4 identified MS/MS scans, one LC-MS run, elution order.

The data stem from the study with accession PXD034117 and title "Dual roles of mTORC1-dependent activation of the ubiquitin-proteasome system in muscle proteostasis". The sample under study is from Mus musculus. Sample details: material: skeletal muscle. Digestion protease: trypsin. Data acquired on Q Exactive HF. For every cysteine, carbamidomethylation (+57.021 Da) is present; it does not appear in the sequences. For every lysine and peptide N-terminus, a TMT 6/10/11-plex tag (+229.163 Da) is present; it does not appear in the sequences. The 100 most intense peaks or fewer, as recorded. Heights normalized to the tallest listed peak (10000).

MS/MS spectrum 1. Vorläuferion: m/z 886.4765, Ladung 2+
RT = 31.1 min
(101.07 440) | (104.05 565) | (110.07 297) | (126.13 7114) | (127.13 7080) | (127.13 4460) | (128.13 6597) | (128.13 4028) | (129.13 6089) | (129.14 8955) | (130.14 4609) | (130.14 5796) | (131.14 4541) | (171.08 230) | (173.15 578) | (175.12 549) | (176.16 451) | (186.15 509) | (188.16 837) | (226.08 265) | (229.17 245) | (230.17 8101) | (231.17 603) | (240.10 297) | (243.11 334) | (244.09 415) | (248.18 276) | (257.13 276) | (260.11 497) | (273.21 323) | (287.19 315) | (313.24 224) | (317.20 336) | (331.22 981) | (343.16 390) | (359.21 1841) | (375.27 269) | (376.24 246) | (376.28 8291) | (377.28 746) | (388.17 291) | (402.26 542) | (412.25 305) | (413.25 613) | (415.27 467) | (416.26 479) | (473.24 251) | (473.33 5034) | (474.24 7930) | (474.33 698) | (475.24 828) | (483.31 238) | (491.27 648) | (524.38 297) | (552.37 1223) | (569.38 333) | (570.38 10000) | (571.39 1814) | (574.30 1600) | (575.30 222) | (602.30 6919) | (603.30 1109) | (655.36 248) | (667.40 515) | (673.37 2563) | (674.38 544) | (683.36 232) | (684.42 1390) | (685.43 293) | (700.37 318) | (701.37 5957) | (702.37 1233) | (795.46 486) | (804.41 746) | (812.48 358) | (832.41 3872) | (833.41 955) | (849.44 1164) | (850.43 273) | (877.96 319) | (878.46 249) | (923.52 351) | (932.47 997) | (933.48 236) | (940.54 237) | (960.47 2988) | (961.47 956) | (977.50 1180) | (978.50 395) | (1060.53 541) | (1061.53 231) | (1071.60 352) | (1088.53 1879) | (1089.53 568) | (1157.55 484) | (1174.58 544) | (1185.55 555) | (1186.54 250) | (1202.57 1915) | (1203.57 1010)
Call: EDQVMQQNPPK
Probability: 99%
Competing matches: none in contention
What each peak is:
| m/z | ion |
|---|---|
| 101.07 | Q immonium |
| 104.05 | M immonium |
| 126.13 | reporter |
| 127.13 | reporter |
| 127.13 | reporter |
| 128.13 | reporter |
| 128.13 | reporter |
| 129.13 | reporter |
| 129.14 | reporter |
| 130.14 | reporter |
| 130.14 | reporter |
| 131.14 | reporter |
| 230.17 | intact tag |
| 231.17 | intact tag M+1 |
| 243.11 | int(QN) |
| 244.09 | int(DQ) |
| 257.13 | int(QQ) |
| 260.11 | int(MQ) |
| 331.22 | a1 |
| 343.16 | int(DQV) |
| 359.21 | b1 |
| 376.28 | y1 |
| 377.28 | y1 M+1 |
| 388.17 | int(MQQ) |
| 473.33 | y2 |
| 474.24 | b2 |
| 474.33 | y2 M+1 |
| 475.24 | b2 M+1 |
| 552.37 | y3-H2O |
| 570.38 | y3 |
| 571.39 | y3 M+1 |
| 574.30 | a3 |
| 575.30 | a3 M+1 |
| 602.30 | b3 |
| 603.30 | b3 M+1 |
| 667.40 | y4-NH3 |
| 673.37 | a4 |
| 674.38 | a4 M+1 |
| 683.36 | b4-H2O |
| 684.42 | y4 |
| 685.43 | y4 M+1 |
| 701.37 | b4 |
| 702.37 | b4 M+1 |
| 795.46 | y5-NH3 |
| 804.41 | a5 |
| 812.48 | y5 |
| 832.41 | b5 |
| 833.41 | b5 M+1 |
| 877.96 | precursor-NH3²⁺ |
| 878.46 | precursor-NH3²⁺ M+1 |
| 923.52 | y6-NH3 |
| 932.47 | a6 |
| 933.48 | a6 M+1 |
| 940.54 | y6 |
| 960.47 | b6 |
| 961.47 | b6 M+1 |
| 1060.53 | a7 |
| 1061.53 | a7 M+1 |
| 1088.53 | b7 |
| 1089.53 | b7 M+1 |
| 1174.58 | a8 |
| 1185.55 | b8-NH3 |
| 1186.54 | b8-NH3 M+1 |
| 1202.57 | b8 |
| 1203.57 | b8 M+1 |

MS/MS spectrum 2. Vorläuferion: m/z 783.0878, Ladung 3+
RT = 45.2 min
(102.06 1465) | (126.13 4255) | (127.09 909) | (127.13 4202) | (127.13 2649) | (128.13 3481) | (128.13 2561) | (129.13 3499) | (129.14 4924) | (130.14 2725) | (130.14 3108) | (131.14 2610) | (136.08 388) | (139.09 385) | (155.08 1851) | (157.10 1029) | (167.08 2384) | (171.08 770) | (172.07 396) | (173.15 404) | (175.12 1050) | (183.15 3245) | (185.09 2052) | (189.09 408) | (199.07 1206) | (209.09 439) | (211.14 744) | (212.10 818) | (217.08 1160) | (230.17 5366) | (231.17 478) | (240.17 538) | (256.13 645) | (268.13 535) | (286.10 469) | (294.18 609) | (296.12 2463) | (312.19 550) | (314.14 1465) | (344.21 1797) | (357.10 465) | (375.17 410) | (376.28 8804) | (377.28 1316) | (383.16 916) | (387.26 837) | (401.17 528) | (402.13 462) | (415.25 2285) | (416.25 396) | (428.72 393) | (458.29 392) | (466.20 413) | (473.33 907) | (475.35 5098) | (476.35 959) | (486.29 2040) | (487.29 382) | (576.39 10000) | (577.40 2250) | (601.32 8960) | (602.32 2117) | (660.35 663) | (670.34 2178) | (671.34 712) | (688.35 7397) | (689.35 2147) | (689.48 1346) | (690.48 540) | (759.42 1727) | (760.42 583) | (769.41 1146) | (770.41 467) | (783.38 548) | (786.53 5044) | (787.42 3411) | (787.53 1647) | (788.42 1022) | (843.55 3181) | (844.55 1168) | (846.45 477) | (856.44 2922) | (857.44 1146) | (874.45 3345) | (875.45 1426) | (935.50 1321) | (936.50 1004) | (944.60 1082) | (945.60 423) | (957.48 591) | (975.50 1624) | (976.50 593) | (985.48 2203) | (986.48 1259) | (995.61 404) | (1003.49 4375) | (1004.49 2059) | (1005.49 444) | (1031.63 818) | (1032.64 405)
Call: NAADSVSEPSESTGPITVK
Probability: 99%
Competing matches: none in contention
What each peak is:
| m/z | ion |
|---|---|
| 102.06 | E immonium |
| 126.13 | reporter |
| 127.09 | int(GP-CO) |
| 127.13 | reporter |
| 127.13 | reporter |
| 128.13 | reporter |
| 128.13 | reporter |
| 129.13 | reporter |
| 129.14 | reporter |
| 130.14 | reporter |
| 130.14 | reporter |
| 131.14 | reporter |
| 155.08 | int(GP) |
| 157.10 | int(PS-CO) |
| 167.08 | int(PS-H2O) |
| 171.08 | int(ST-H2O) |
| 183.15 | int(PI-CO) |
| 185.09 | int(PS) |
| 189.09 | int(ST) |
| 199.07 | int(SE-H2O) |
| 211.14 | int(PI) |
| 217.08 | int(SE) |
| 230.17 | intact tag |
| 231.17 | intact tag M+1 |
| 256.13 | int(TGP) |
| 294.18 | int(PIT-H2O) |
| 296.12 | int(SEP-H2O) |
| 312.19 | int(PIT) |
| 314.14 | int(SEP) |
| 344.21 | b1 |
| 376.28 | y1 |
| 377.28 | y1 M+1 |
| 387.26 | a2 |
| 401.17 | int(SEPS) |
| 415.25 | b2 |
| 416.25 | b2 M+1 |
| 458.29 | a3 |
| 475.35 | y2 |
| 476.35 | y2 M+1 |
| 486.29 | b3 |
| 487.29 | b3 M+1 |
| 576.39 | y3 |
| 577.40 | y3 M+1 |
| 601.32 | b4 |
| 602.32 | b4 M+1 |
| 660.35 | a5 |
| 670.34 | b5-H2O |
| 671.34 | b5-H2O M+1 |
| 688.35 | b5 |
| 689.35 | b5 M+1 |
| 689.48 | y4 |
| 690.48 | y4 M+1 |
| 759.42 | a6 |
| 760.42 | a6 M+1 |
| 769.41 | b6-H2O |
| 770.41 | b6-H2O M+1 |
| 786.53 | y5 |
| 787.42 | b6 |
| 787.53 | y5 M+1 |
| 788.42 | b6 M+1 |
| 843.55 | y6 |
| 844.55 | y6 M+1 |
| 846.45 | a7 |
| 856.44 | b7-H2O |
| 857.44 | b7-H2O M+1 |
| 874.45 | b7 |
| 875.45 | b7 M+1 |
| 944.60 | y7 |
| 945.60 | y7 M+1 |
| 975.50 | a8 |
| 976.50 | a8 M+1 |
| 985.48 | b8-H2O |
| 986.48 | b8-H2O M+1 |
| 1003.49 | b8 |
| 1004.49 | b8 M+1 |
| 1005.49 | b8 M+2 |
| 1031.63 | y8 |
| 1032.64 | y8 M+1 |

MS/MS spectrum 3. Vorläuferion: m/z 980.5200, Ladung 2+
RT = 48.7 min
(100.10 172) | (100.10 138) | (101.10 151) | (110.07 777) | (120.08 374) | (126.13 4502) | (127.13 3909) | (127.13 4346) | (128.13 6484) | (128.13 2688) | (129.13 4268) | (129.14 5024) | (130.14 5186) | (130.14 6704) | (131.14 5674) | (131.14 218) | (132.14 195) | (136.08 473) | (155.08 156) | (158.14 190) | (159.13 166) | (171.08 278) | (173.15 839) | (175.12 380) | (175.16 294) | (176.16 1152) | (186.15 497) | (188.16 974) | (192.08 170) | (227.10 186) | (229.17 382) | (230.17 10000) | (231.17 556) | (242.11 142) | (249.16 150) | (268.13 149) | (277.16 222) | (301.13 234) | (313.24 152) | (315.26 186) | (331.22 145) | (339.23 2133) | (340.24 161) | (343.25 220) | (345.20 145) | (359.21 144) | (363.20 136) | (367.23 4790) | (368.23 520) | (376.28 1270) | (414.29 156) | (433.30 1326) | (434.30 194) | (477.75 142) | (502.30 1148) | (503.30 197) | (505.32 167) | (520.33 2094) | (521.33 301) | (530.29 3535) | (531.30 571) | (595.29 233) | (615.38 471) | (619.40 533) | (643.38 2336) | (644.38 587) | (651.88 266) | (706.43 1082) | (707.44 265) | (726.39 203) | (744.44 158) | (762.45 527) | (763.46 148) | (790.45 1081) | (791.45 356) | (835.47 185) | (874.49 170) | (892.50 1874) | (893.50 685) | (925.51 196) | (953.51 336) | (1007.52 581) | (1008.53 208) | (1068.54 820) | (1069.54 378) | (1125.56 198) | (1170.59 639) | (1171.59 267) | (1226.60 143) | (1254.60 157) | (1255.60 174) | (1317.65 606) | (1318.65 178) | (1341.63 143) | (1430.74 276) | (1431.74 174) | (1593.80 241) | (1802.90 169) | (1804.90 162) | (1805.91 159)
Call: HYLFYDGESVSGK
Probability: 99%
Competing matches: none in contention
What each peak is:
| m/z | ion |
|---|---|
| 110.07 | H immonium |
| 120.08 | F immonium |
| 126.13 | reporter |
| 127.13 | reporter |
| 127.13 | reporter |
| 128.13 | reporter |
| 128.13 | reporter |
| 129.13 | reporter |
| 129.14 | reporter |
| 130.14 | reporter |
| 130.14 | reporter |
| 131.14 | reporter |
| 131.14 | reporter |
| 132.14 | reporter M+1 |
| 136.08 | Y immonium |
| 230.17 | intact tag |
| 231.17 | intact tag M+1 |
| 249.16 | int(YL-CO) |
| 277.16 | int(YL) |
| 339.23 | a1 |
| 340.24 | a1 M+1 |
| 367.23 | b1 |
| 368.23 | b1 M+1 |
| 376.28 | y1 |
| 433.30 | y2 |
| 434.30 | y2 M+1 |
| 502.30 | a2 |
| 503.30 | a2 M+1 |
| 520.33 | y3 |
| 521.33 | y3 M+1 |
| 530.29 | b2 |
| 531.30 | b2 M+1 |
| 615.38 | a3 |
| 619.40 | y4 |
| 643.38 | b3 |
| 644.38 | b3 M+1 |
| 706.43 | y5 |
| 707.44 | y5 M+1 |
| 762.45 | a4 |
| 763.46 | a4 M+1 |
| 790.45 | b4 |
| 791.45 | b4 M+1 |
| 835.47 | y6 |
| 874.49 | y7-H2O |
| 892.50 | y7 |
| 893.50 | y7 M+1 |
| 925.51 | a5 |
| 953.51 | b5 |
| 1007.52 | y8 |
| 1008.53 | y8 M+1 |
| 1068.54 | b6 |
| 1069.54 | b6 M+1 |
| 1125.56 | b7 |
| 1170.59 | y9 |
| 1171.59 | y9 M+1 |
| 1226.60 | a8 |
| 1254.60 | b8 |
| 1255.60 | b8 M+1 |
| 1317.65 | y10 |
| 1318.65 | y10 M+1 |
| 1341.63 | b9 |
| 1430.74 | y11 |
| 1431.74 | y11 M+1 |
| 1593.80 | y12 |

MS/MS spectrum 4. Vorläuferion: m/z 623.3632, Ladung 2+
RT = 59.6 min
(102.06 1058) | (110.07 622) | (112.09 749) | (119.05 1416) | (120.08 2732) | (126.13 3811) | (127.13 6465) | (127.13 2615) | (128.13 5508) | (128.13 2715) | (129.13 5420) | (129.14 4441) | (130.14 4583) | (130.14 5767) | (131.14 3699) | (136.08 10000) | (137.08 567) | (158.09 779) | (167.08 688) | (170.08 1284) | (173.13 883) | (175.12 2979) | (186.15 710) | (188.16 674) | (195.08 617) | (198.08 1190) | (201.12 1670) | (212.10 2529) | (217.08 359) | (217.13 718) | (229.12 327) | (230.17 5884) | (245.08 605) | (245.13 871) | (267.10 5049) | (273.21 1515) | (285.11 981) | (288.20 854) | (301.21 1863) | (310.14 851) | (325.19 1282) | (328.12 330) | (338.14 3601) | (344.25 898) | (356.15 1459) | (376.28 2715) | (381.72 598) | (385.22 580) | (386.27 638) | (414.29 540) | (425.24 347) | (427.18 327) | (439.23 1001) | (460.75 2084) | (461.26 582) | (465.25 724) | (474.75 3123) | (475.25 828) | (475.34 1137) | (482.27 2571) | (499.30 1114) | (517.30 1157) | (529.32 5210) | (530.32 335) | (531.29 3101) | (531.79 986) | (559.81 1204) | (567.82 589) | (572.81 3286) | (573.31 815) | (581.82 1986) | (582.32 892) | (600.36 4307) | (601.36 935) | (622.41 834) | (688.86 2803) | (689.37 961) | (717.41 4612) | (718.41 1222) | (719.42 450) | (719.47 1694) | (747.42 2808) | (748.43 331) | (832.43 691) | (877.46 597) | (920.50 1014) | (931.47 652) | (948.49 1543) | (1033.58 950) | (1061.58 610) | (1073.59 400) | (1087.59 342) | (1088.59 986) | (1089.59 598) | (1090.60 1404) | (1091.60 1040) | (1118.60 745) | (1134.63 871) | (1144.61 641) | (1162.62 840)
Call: AIDARSIDR
Probability: 90%
Competing matches: none in contention
What each peak is:
| m/z | ion |
|---|---|
| 112.09 | R-NH3 immonium |
| 126.13 | reporter |
| 127.13 | reporter |
| 127.13 | reporter |
| 128.13 | reporter |
| 128.13 | reporter |
| 129.13 | reporter |
| 129.14 | reporter |
| 130.14 | reporter |
| 130.14 | reporter |
| 131.14 | reporter |
| 158.09 | y1-NH3 |
| 175.12 | y1 |
| 230.17 | intact tag |
| 273.21 | a1 |
| 301.21 | b1 |
| 385.22 | y3-H2O |
| 414.29 | b2 |
| 529.32 | b3 |
| 530.32 | b3 M+1 |
| 600.36 | b4 |
| 601.36 | b4 M+1 |
| 717.41 | y6 |
| 718.41 | y6 M+1 |
| 719.42 | y6 M+2 |
| 832.43 | y7 |